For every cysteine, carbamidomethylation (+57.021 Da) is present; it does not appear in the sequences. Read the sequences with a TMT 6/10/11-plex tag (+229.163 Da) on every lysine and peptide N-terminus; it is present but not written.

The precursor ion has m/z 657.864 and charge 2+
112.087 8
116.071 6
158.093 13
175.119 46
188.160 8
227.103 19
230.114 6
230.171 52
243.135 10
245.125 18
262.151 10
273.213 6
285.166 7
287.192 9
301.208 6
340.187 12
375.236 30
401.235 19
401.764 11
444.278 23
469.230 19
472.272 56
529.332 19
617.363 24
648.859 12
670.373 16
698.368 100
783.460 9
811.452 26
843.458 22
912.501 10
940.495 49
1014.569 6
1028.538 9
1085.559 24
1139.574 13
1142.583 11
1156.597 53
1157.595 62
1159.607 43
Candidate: GGGAPEIEISR (high, 99%)
Mods: only the fixed ones
Chemical formula: C53[13C]4H96N15[15N]O19
Share of listed intensity explained: 69%
Backbone bonds with an ion: 8 of 10
Protein's organism: Saccharomyces cerevisiae
Observed mass: 1313.713 Da
Peptide ends: one end was not made by the enzyme
Order not shown by the fragments: P5-E6
Fragment ions:
112.087 8 immonium R-NH3
116.071 6 ?
158.093 13 y1-NH3+
175.119 46 y1+
188.160 8 ?
227.103 19 int PE
230.114 6 ?
230.171 52 intact tag
243.135 10 int EI
245.125 18 y2-NH3+
262.151 10 y2+
273.213 6 ?
285.166 7 ?
287.192 9 b1+
301.208 6 ?
340.187 12 int PEI
375.236 30 y3+
401.235 19 b3+
401.764 11 ?
444.278 23 a4+
469.230 19 int PEIE
472.272 56 b4+
529.332 19 ?
617.363 24 y5+
648.859 12 precursor-H2O++
670.373 16 a6+
698.368 100 b6+
783.460 9 a7+
811.452 26 b7+
843.458 22 y7+
912.501 10 a8+
940.495 49 b8+
1014.569 6 ?
1028.538 9 y10+
1085.559 24 ?
1139.574 13 ?
1142.583 11 ?
1156.597 53 ?
1157.595 62 ?
1159.607 43 ?

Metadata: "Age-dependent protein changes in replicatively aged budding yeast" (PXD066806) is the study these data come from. The biological source of the sample is Saccharomyces cerevisiae. Sample conditions: strain: BY4743 (diploid); material: isolated nuclei. Cleaved with trypsin. Run on Q Exactive.